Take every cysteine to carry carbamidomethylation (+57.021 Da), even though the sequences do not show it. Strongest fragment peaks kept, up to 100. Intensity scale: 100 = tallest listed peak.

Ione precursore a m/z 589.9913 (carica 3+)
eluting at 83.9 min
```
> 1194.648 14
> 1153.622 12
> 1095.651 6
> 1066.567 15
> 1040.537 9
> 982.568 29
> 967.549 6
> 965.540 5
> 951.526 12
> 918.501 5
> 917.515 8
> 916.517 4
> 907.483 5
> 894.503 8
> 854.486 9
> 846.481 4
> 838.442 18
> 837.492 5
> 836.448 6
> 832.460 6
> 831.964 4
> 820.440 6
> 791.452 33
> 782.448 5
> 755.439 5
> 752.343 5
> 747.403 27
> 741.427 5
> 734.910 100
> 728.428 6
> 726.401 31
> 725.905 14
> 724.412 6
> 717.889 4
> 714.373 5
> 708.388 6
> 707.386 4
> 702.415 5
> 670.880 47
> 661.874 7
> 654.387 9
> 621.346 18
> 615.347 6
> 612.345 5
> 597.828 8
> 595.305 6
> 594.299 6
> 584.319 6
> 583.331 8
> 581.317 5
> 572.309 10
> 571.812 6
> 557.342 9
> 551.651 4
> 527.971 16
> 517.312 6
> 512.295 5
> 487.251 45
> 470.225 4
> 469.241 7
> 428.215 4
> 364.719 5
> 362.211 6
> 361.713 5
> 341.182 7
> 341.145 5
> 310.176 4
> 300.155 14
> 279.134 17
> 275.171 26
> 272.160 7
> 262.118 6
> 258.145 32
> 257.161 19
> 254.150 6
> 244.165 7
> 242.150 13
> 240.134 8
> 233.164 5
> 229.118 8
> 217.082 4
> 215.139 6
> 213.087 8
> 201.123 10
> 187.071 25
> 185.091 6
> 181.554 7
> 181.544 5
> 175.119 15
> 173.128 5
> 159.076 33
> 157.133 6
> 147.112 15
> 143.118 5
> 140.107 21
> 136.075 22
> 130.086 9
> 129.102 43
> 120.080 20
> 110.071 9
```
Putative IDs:
1) DAIQVVREELKPDQK | 99%
Chemical formula: C76H130N22O26
Mass error: -0.3 ppm
Explained intensity: 58%
Bonds covered: 12 of 14
Protein: Signal recognition particle subunit SRP68 (SRP68, Q9UHB9)
Position in protein: 346-360
Protein's organism: Homo sapiens
Residues whose order the peaks leave open: P12-D13
What each peak is: 129.102: y(1)-H2O, 130.086: y(1)-NH3, 147.112: y(1), 159.076: a(2), 185.091: internal-PD-CO, 187.071: b(2), 213.087: internal-PD, 242.150: internal-IQ, 257.161: y(2)-H2O, 258.145: y(2)-NH3, 272.160: a(3), 275.171: y(2), 300.155: b(3), 341.145: internal-PDQ, 341.182: internal-KPD, 364.719: y(6)^2, 428.215: b(4), 469.241: y(4)-H2O, 470.225: y(4)-NH3, 487.251: y(4), 527.971: y(13)^3, 551.651: y(14)^3, 571.812: y(9)^2, 584.319: p-NH3^3, 612.345: y(10)-H2O^2, 615.347: y(5), 621.346: y(10)^2, 661.874: y(11)-H2O^2, 670.880: y(11)^2, 725.905: y(12)-H2O^2, 726.401: y(12)-NH3^2, 728.428: y(6), 734.910: y(12)^2, 747.403: b(13)^2, 782.448: b(7), 791.452: y(13)^2, 1040.537: b(9), 1153.622: b(10)

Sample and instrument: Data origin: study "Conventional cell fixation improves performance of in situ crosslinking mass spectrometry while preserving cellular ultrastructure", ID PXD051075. Species listed for the study: Escherichia coli and Homo sapiens. Conditions of this sample: strain: A549; material: cells; treatment: no fixation; dose: 1 mM labeling reagent; time: 30 min labeling; medium: Ham's F-12K with 10% FBS. Digestion was done with trypsin. Measured on Orbitrap Eclipse (HCD).